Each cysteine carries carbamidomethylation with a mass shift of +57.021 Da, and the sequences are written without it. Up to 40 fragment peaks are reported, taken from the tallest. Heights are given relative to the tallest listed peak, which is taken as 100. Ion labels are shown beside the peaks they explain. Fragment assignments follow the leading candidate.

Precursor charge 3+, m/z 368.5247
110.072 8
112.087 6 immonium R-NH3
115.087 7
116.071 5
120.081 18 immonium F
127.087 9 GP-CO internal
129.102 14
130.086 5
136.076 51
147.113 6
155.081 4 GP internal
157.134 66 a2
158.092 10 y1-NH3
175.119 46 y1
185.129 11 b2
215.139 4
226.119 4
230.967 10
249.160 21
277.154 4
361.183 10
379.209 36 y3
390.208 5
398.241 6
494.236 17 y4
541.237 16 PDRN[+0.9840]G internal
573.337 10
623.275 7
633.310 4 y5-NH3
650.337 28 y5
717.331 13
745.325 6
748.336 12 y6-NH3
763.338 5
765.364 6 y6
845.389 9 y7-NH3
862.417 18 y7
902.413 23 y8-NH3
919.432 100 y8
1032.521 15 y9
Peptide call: ALGPDRN[+0.9840]GFR
Conf.: secure, 99%
Formula: C47H74N16O15; Theoretical neutral mass: 1102.5520 Da; Observed mass: 1102.552 Da; Order not shown by the fragments: G8-F9

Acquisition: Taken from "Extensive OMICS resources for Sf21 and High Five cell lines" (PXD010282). Species in the dataset: Spodoptera frugiperda and Trichoplusia ni. Recorded for this sample: strain: Sf21; material: cells; extract: tryptic peptides, high pH reversed-phase prefractionated; method: MaxQuant Andromeda peak list, HCD FTMS. Protease used: trypsin. Charge deconvolution was applied to those fragments whose charge was readable.